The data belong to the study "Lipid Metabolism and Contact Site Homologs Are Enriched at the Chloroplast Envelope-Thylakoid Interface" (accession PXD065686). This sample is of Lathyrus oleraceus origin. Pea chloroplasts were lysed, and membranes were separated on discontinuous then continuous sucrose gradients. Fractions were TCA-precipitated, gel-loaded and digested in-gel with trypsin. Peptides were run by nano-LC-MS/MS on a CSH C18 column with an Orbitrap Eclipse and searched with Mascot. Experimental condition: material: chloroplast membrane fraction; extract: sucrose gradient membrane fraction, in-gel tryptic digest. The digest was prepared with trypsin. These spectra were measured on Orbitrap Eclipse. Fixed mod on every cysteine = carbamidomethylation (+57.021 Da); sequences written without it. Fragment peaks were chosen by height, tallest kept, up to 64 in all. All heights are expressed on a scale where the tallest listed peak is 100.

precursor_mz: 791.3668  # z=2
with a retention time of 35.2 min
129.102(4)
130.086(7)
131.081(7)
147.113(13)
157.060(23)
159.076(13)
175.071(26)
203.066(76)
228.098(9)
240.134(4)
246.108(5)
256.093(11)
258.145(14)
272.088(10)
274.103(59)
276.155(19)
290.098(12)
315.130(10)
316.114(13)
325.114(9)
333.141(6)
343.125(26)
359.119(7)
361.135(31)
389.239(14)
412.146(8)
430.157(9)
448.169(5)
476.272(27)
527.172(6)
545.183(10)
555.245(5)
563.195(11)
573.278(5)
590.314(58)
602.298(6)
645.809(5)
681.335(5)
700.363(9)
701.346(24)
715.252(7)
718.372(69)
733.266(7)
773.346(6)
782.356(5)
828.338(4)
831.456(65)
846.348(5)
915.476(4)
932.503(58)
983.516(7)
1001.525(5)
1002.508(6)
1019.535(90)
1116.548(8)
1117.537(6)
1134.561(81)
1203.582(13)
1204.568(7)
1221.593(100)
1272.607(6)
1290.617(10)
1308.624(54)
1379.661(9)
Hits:
  SDASSDSTLQNSLEK (prob. 99%)
Elemental formula: C62H104N18O30 | Share of listed intensity explained: 90% | Cleavages seen: 13 of 14 | Observed mass: 1580.719 Da
Peak assignments:
129.102(4) "y1-H2O"
130.086(7) "y1-NH3"
131.081(7) "AS-CO internal"
147.113(13) "y1"
157.060(23) "unknown"
159.076(13) "AS internal"
175.071(26) "a2"
203.066(76) "b2"
228.098(9) "unknown"
240.134(4) "unknown"
246.108(5) "a3"
256.093(11) "b3-H2O"
258.145(14) "y2-H2O"
272.088(10) "SSD-H2O internal"
274.103(59) "b3"
276.155(19) "y2"
290.098(12) "SSD internal"
315.130(10) "unknown"
316.114(13) "unknown"
325.114(9) "unknown"
333.141(6) "a4"
343.125(26) "b4-H2O"
359.119(7) "unknown"
361.135(31) "b4"
389.239(14) "y3"
412.146(8) "unknown"
430.157(9) "b5-H2O"
448.169(5) "b5"
476.272(27) "y4"
527.172(6) "unknown"
545.183(10) "b6-H2O"
555.245(5) "unknown"
563.195(11) "b6"
573.278(5) "unknown"
590.314(58) "y5"
602.298(6) "y11-H2O++"
645.809(5) "y12-H2O++"
681.335(5) "y13-H2O++"
700.363(9) "y6-H2O"
701.346(24) "y6-NH3"
715.252(7) "unknown"
718.372(69) "y6"
733.266(7) "b8-H2O"
773.346(6) "unknown"
782.356(5) "precursor-H2O++"
828.338(4) "unknown"
831.456(65) "y7"
846.348(5) "b9-H2O"
915.476(4) "y8-NH3"
932.503(58) "y8"
983.516(7) "unknown"
1001.525(5) "y9-H2O"
1002.508(6) "y9-NH3"
1019.535(90) "y9"
1116.548(8) "y10-H2O"
1117.537(6) "y10-NH3"
1134.561(81) "y10"
1203.582(13) "y11-H2O"
1204.568(7) "y11-NH3"
1221.593(100) "y11"
1272.607(6) "unknown"
1290.617(10) "y12-H2O"
1308.624(54) "y12"
1379.661(9) "y13"